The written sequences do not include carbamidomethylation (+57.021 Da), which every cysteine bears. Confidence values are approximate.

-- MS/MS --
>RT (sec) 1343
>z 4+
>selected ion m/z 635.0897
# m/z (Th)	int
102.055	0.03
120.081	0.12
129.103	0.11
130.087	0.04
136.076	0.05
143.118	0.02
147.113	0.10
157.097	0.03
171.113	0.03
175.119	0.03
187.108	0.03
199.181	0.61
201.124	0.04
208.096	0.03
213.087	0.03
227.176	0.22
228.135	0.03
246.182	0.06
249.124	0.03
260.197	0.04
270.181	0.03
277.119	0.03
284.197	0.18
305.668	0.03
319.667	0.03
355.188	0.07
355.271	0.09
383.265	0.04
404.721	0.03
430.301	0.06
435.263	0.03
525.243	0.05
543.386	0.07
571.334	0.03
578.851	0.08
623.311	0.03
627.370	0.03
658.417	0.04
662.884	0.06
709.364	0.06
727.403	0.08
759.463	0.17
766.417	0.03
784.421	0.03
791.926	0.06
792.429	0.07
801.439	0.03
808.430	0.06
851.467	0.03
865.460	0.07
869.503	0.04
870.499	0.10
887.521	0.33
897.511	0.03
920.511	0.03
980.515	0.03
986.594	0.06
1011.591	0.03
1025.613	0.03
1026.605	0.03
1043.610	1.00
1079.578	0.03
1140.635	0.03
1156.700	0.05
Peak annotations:
102.055 immonium E
120.081 immonium F
129.103 y(1)-H2O+
130.087 y(1)-NH3+
147.113 y(1)+
246.182 y(2)+
319.667 b(6)++
355.188 b(7)++
404.721 b(8)++
525.243 b(5)+
627.370 y(11)++
662.884 y(12)++
709.364 b(7)+
727.403 y(13)++
791.926 y(14)++
792.429 y(14)++ M+1
808.430 b(8)+
865.460 y(15)++
1011.591 y(9)+
1140.635 y(10)+
Best hit: SGKDHLAVFEEALENVRPAVEVK
Est. probability: 0.99
Could also be: none
Formula: C112H181N31O36 | Calculated mass: 2536.3286 Da | Backbone bonds with an ion: 12 of 22 | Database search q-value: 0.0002 | Measured neutral mass: 2536.330 Da

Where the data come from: Sample from Vibrio cholerae O1 biovar El Tor str. N16961. Conditions of this sample: strain: N16961; material: membrane fraction; fraction: gel band 10. Protease: trypsin. Data were collected on Orbitrap Fusion Lumos.